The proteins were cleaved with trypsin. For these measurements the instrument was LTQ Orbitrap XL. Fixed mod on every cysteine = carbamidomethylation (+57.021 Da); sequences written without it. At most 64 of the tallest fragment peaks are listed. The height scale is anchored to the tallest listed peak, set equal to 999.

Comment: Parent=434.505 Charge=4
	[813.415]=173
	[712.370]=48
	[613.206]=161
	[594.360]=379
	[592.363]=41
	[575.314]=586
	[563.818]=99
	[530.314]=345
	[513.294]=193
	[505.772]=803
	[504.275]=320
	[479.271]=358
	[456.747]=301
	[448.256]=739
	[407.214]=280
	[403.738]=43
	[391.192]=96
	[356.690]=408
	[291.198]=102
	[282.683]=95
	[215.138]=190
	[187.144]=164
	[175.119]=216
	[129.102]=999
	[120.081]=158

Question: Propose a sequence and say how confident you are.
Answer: KRPNLTIVTHALTDR - firm

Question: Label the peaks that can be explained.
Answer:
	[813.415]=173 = y7
	[712.370]=48 = y6
	[613.206]=161 = unassigned
	[594.360]=379 = unassigned
	[592.363]=41 = b5-NH3
	[575.314]=586 = y5
	[563.818]=99 = y10++
	[530.314]=345 = unassigned
	[513.294]=193 = y9++
	[505.772]=803 = unassigned
	[504.275]=320 = y4
	[479.271]=358 = b4-NH3
	[456.747]=301 = y8++
	[448.256]=739 = unassigned
	[407.214]=280 = y7++
	[403.738]=43 = unassigned
	[391.192]=96 = y3
	[356.690]=408 = y6++
	[291.198]=102 = unassigned
	[282.683]=95 = unassigned
	[215.138]=190 = internal LT
	[187.144]=164 = internal LT-CO
	[175.119]=216 = y1
	[129.102]=999 = unassigned
	[120.081]=158 = unassigned